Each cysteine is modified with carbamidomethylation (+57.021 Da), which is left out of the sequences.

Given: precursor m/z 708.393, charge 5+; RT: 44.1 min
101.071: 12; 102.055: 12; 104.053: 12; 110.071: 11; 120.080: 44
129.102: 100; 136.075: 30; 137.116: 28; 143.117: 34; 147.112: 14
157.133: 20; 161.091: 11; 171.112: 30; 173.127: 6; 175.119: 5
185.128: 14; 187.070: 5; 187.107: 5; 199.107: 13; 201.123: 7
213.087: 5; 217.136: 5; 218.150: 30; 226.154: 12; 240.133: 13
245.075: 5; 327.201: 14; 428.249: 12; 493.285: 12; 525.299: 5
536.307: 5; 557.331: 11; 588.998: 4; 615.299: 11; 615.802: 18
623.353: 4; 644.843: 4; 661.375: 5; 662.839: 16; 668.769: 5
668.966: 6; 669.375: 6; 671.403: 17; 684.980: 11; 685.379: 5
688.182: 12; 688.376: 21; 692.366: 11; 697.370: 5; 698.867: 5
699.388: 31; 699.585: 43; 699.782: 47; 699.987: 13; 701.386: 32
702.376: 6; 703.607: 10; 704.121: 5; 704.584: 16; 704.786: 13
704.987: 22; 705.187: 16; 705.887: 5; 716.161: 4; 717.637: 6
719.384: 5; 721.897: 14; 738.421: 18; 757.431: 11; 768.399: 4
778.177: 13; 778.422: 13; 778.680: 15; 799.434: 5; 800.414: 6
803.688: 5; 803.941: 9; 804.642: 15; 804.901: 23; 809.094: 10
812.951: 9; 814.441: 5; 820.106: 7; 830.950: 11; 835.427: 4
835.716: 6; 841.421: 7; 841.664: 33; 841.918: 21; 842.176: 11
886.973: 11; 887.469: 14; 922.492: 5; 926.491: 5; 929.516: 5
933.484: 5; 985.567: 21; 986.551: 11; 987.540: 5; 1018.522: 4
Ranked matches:
  TPKTPKGPSSVEDIKAKMQASIEKGGSLPKVEAK via the M+1 peak, 90%
Mods: none
Molecular formula: C154H266N42O50S
Calculated monoisotopic mass: 3535.9284 Da
Bonds covered: 14 of 33
Protein match: Nucleophosmin (NPM1, P06748)
Location: 234-267
Organism: Homo sapiens
What each peak is: 129.102 [y1-H2O]; 171.112 [a2]; 218.150 [y2]; 704.987 [precursor-NH3^5 13C]; 985.567 [y10]; 738.421 [y21+++]; 671.403 [y6]; 705.187 [precursor-NH3^5 13C2]; 704.584 [precursor-H2O^5]; 662.839 [b13++]; 327.201 [b3]; 887.469 [y17++ 13C]; 147.112 [y1]; 704.786 [precursor-NH3^5]; 199.107 [b2]; 101.071 [Imm-Q]; 102.055 [Imm-E]; 428.249 [b4]; 493.285 [y10++]; 104.053 [Imm-M]; 557.331 [y11++]; 986.551 [y19++]; 886.973 [y17++]; 757.431 [y15++]; 812.951 [y16-NH3++]; 201.123 [y2-NH3]; 525.299 [b5]; 719.384 [b14++]; 588.998 [b17+++]

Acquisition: The sample under study is from Homo sapiens. Sample conditions: material: cell lysate; method: SILAC, Q Exactive; silac pair: MCF-10A vs MCF-7. Digestion was done with trypsin. Fragmentation mode: HCD.